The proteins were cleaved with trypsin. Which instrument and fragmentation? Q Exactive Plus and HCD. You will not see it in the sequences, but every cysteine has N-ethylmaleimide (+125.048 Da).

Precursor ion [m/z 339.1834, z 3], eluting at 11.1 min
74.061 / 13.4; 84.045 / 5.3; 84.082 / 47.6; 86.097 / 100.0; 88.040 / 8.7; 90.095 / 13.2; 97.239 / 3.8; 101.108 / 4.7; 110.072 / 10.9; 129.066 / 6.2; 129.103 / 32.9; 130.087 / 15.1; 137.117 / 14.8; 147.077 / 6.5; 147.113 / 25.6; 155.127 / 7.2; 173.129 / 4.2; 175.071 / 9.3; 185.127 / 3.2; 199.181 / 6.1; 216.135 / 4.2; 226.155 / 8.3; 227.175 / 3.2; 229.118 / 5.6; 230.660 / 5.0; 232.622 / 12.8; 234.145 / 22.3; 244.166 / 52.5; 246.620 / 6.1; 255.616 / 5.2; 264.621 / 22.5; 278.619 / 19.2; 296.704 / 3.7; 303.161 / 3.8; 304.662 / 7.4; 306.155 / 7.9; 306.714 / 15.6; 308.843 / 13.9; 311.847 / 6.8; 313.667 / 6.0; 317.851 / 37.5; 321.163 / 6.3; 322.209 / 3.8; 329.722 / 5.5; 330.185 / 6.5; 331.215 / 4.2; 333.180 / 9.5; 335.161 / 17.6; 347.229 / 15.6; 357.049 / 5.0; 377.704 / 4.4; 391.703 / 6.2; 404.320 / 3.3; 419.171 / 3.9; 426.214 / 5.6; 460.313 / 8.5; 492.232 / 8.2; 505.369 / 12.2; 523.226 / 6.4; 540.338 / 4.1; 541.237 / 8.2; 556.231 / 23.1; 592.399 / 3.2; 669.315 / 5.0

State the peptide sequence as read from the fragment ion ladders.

Precursor m/z = 339.1834, charge = 3+, neutral mass = 1014.528 Da.

Reading from the C-terminal end, the y series starts at water plus a proton (19.018):
y1 147.113: +128.095 = K
y2 234.145: +87.032 = S
y3 347.229: +113.084 = L/I
y4 460.313: +113.084 = L/I
Taking the last y ion from MH+ leaves 555.22 = an unassigned stretch

b ladder from the N-terminus, baseline proton = 1.007:
b(n) 419.171: +418.164 = an unassigned stretch
b(n) 556.231: +137.060 = H
b(n) 669.315: +113.084 = L/I
Gap between the last b ion and the whole peptide (MH+, less water): 328.21 = an unassigned stretch

Combined: {418.164}HLLSK. These steps give only the mass of each gap. Read L as L or I.

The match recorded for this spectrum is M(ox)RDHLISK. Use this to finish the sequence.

418.164: M(ox)RD, 418.163 by calculation
Peptide mass: 1014.528 Da (calculated).

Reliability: confident
Fragment annotation:
- 74.06: y1++
- 84.08: Imm-K-NH3
- 86.10: Imm-L/I
- 88.04: Imm-D
- 101.11: Imm-K
- 110.07: Imm-H
- 129.10: y1-H2O+
- 130.09: y1-NH3+
- 147.11: y1+
- 216.14: y2-H2O+
- 230.66: y4++
- 234.15: y2+
- 278.62: b4++
- 317.85: p-CH4SO+++
- 333.18: p-H2O+++
- 335.16: b5++
- 347.23: y3+
- 391.70: b6++
- 419.17: b3+
- 426.21: b7-H2O++
- 460.31: y4+
- 492.23: b4-CH4SO+
- 556.23: b4+
- 669.32: b5+